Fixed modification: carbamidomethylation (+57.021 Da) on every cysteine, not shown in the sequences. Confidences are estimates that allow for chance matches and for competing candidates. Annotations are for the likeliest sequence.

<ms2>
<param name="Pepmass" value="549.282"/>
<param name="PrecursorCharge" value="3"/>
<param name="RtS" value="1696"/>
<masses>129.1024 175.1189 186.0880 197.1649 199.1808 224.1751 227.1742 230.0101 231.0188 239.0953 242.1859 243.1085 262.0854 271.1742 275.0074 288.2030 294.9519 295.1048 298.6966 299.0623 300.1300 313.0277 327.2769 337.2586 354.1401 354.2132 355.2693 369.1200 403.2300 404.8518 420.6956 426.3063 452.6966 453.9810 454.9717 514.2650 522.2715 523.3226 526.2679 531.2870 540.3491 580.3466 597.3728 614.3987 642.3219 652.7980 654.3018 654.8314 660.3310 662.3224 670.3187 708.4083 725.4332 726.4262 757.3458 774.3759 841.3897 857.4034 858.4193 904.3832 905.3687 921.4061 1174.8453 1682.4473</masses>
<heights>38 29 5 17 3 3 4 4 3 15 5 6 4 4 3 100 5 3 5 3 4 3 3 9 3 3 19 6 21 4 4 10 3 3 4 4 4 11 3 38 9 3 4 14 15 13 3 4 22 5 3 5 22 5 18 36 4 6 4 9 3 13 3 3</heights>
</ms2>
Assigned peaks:
y1+: 175.1189
int AN: 186.0880
int IL-CO: 199.1808
b2-H2O+: 224.1751
int IL: 227.1742
b2+: 242.1859
int ANG: 243.1085
int M[+15.9949]N: 262.0854
y2-NH3+: 271.1742
y2+: 288.2030
int NGQ: 300.1300
a3+: 327.2769
b3-H2O+: 337.2586
b7-H2O++: 354.2132
b3+: 355.2693
y3+: 403.2300
b4+: 426.3063
y7-NH3++: 452.6966
y4-NH3+: 514.2650
b5-NH3+: 523.3226
y4+: 531.2870
b5+: 540.3491
b6-NH3+: 580.3466
b6+: 597.3728
y5-H2O+: 642.3219
y5+: 660.3310
b7-NH3+: 708.4083
b7+: 725.4332
y6-NH3+: 757.3458
y6+: 774.3759
y7-NH3+: 904.3832
y7+: 921.4061
Call: KILANGQM[+15.9949]NEQDIR
Reliability: 99%
Also possible: -
Modifications: oxidation on M8
From protein: Dual specificity mitogen-activated protein kinase kinase 5 (MAP2K5, Q13163)
Protein's organism: Homo sapiens

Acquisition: Material from Homo sapiens was analysed. The sample was digested using trypsin. The fragments were produced by HCD.